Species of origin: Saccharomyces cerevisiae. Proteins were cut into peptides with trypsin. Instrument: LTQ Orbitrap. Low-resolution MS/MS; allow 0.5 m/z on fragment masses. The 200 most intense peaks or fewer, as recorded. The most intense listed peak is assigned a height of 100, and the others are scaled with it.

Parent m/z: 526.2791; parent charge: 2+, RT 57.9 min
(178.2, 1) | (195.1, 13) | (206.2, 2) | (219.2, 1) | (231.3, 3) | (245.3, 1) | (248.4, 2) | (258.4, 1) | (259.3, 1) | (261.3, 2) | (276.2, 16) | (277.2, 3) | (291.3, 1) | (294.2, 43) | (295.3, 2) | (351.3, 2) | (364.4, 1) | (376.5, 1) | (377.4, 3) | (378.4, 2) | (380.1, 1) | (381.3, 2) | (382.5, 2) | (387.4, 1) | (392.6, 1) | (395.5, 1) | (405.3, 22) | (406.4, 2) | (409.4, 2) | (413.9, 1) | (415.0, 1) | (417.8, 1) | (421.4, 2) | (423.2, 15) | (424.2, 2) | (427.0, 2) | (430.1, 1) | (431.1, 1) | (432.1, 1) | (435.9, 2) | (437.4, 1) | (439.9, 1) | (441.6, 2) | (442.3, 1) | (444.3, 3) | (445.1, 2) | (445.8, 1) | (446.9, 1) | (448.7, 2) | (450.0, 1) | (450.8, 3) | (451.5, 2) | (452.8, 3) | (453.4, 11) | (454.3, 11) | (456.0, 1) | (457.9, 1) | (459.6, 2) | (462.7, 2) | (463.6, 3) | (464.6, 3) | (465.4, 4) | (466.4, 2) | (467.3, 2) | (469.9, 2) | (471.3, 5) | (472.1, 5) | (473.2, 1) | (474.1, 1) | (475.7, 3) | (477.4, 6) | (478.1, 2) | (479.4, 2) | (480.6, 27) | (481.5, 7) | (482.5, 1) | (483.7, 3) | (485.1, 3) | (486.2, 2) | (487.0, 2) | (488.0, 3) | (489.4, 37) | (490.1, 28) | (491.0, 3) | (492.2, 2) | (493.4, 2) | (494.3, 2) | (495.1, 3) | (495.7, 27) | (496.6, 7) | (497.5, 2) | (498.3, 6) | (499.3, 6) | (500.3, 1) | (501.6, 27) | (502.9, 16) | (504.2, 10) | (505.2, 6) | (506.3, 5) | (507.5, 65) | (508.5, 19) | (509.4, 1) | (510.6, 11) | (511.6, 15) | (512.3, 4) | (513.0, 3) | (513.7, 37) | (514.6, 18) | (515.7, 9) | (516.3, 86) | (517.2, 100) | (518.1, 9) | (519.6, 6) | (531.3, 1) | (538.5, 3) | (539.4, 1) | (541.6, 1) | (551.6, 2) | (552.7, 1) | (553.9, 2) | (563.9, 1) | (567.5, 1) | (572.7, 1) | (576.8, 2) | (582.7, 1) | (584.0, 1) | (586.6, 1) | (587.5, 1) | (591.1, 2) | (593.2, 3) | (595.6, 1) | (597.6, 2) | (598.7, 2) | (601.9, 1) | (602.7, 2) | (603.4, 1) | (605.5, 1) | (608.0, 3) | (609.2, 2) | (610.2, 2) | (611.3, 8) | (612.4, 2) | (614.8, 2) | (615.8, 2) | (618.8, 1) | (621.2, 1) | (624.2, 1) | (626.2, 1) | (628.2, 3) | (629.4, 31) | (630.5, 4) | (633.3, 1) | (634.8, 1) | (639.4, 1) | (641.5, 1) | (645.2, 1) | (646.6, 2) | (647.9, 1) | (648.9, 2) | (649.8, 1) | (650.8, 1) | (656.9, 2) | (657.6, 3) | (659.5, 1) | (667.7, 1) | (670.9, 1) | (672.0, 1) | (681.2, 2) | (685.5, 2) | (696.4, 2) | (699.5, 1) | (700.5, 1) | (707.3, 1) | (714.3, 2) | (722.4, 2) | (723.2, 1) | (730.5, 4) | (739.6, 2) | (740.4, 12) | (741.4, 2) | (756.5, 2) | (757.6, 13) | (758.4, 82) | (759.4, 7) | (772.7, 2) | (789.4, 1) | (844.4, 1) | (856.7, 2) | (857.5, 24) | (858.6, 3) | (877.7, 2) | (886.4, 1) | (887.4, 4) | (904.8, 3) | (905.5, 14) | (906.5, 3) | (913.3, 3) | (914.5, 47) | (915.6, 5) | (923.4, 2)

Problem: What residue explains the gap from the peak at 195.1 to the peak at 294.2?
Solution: The step is 99.1; valine (V) has residue mass 99.1 and matches it.

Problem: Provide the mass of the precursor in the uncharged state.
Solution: 1050.544 Da = 2 × (m/z − 1.00728).

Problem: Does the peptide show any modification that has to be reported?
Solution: Yep: a heavy SILAC label on K9.

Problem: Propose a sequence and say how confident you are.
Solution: HGVTLDEFK[+6.0201]
Est. probability: 90%

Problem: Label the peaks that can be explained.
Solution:
517.2	precursor-H2O++
758.4	y(6)
914.5	y(8)
294.2	b(3)
857.5	y(7)
276.2	b(3)-H2O
195.1	b(2)
740.4	y(6)-H2O
759.4	y(6) M+1
915.6	y(8) M+1
858.6	y(7) M+1
741.4	y(6)-H2O M+1

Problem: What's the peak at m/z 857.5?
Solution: m/z 857.5: y(7), the last 7 residues (VTLDEFK), charge 1+.

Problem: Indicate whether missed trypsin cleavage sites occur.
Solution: No, none.